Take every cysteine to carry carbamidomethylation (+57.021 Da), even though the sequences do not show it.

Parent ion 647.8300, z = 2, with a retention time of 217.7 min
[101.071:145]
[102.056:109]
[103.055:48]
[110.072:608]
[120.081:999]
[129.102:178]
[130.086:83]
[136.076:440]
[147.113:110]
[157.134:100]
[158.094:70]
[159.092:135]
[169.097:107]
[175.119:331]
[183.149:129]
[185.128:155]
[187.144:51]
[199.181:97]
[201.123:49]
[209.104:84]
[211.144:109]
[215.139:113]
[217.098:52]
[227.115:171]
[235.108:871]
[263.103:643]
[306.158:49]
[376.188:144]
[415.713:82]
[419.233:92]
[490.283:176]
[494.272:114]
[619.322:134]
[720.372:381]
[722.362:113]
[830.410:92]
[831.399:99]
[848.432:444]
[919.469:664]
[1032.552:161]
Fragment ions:
175.119	y1 +R
306.158	y2 +M
490.283	y4 +AL
619.322	y5 +E
720.372	y6 +T
848.432	y7 +Q
919.469	y8 +A
1032.552	y9 +L
263.103	b2 +N(+0.98)F
376.188	b3 +L
158.094	y1-NH3
831.399	y7-NH3
415.713	y7-H2O^2+
235.108	a2
157.134	internal LA-CO
185.128	internal LA
101.071	Imm-Q
102.056	Imm-E
120.081	Imm-F
Assignment: N(+0.98)FLAQTEALMR (99%)
Mods: deamidation on N1
Monoisotopic mass: 1293.6387 Da
Error: +5.2 ppm
Matched intensity: 66%
Protein: Glucose-6-phosphate isomerase (GPI, P06744)
Neutral mass: 1293.645 Da

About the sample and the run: The sample was sourced from Homo sapiens. Sample details: material: colon mucosa biopsy (sigmoid); clinical group: ulcerative colitis (non-inflamed tissue); method: nanoLC C18, Q Exactive Plus, positive DDA, label-free. Fragmented using HCD.